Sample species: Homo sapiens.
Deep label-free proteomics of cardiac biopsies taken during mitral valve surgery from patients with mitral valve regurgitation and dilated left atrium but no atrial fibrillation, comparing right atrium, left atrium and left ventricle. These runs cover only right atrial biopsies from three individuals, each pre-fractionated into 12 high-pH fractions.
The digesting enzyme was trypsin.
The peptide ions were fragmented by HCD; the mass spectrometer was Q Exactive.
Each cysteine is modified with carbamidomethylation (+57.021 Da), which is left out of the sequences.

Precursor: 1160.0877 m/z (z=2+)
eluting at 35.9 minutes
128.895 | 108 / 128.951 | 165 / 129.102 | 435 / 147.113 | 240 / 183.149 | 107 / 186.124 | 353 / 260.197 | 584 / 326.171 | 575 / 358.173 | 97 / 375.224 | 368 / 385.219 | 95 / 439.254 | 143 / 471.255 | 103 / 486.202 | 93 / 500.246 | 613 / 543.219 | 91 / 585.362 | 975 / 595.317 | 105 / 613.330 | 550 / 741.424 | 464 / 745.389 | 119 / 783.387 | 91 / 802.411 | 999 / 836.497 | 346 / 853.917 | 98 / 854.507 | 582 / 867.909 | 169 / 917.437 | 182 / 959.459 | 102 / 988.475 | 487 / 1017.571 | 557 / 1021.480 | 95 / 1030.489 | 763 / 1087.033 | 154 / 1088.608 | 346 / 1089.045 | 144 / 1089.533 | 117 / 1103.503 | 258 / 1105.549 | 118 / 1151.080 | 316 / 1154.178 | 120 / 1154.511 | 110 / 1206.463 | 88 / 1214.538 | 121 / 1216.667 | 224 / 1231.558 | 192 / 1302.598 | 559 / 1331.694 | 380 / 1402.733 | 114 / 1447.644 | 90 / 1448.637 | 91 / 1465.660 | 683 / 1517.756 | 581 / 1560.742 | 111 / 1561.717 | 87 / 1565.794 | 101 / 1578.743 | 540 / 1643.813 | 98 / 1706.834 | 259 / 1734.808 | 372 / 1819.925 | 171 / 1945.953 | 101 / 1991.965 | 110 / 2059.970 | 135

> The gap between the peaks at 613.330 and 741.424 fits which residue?
A difference of 128.094 is observed; it matches lysine (K), residue mass 128.095.

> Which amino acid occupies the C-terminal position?
Lysine (K).

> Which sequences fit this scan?
- AAGKGDLKLYAQDADGCPIDIK (secure)

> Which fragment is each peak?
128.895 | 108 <?> / 128.951 | 165 <?> / 129.102 | 435 <y1-18> / 147.113 | 240 <y1> / 183.149 | 107 <?> / 186.124 | 353 <int(GK)> / 260.197 | 584 <y2> / 326.171 | 575 <int(PID)> / 358.173 | 97 <int(GKGD)> / 375.224 | 368 <y3> / 385.219 | 95 <b5> / 439.254 | 143 <int(PIDI)> / 471.255 | 103 <?> / 486.202 | 93 <int(CPID)> / 500.246 | 613 <b6> / 543.219 | 91 <?> / 585.362 | 975 <y5> / 595.317 | 105 <b7-18> / 613.330 | 550 <b7> / 741.424 | 464 <b8> / 745.389 | 119 <y6> / 783.387 | 91 <?> / 802.411 | 999 <y7> / 836.497 | 346 <b9-18> / 853.917 | 98 <y15^2+> / 854.507 | 582 <b9> / 867.909 | 169 <b17^2+> / 917.437 | 182 <y8> / 959.459 | 102 <y17-17^2+> / 988.475 | 487 <y9> / 1017.571 | 557 <b10> / 1021.480 | 95 <b20-18^2+> / 1030.489 | 763 <b20^2+> / 1087.033 | 154 <b21^2+> / 1088.608 | 346 <b11> / 1089.045 | 144 <y20^2+> / 1089.533 | 117 <?> / 1103.503 | 258 <y10> / 1105.549 | 118 <?> / 1151.080 | 316 <p-18^2+> / 1154.178 | 120 <?> / 1154.511 | 110 <?> / 1206.463 | 88 <?> / 1214.538 | 121 <y11-17> / 1216.667 | 224 <b12> / 1231.558 | 192 <y11> / 1302.598 | 559 <y12> / 1331.694 | 380 <b13> / 1402.733 | 114 <b14> / 1447.644 | 90 <y13-18> / 1448.637 | 91 <y13-17> / 1465.660 | 683 <y13> / 1517.756 | 581 <b15> / 1560.742 | 111 <y14-18> / 1561.717 | 87 <y14-17> / 1565.794 | 101 <?> / 1578.743 | 540 <y14> / 1643.813 | 98 <?> / 1706.834 | 259 <y15> / 1734.808 | 372 <b17> / 1819.925 | 171 <y16> / 1945.953 | 101 <?> / 1991.965 | 110 <y18> / 2059.970 | 135 <b20>

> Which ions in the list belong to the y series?
y1, y2, y3, y5, y6, y7, y8, y9, y10, y11, y12, y13, y14, y15, y16, y18 and y20.

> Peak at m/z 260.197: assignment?
At m/z 260.197 the ion is y2, which denotes the last 2 residues (IK), charge 1+.

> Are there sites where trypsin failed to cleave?
It contains 2, located after K4 and K8.

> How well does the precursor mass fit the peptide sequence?
The computed m/z is 1160.0861; the error is therefore +1.4 ppm.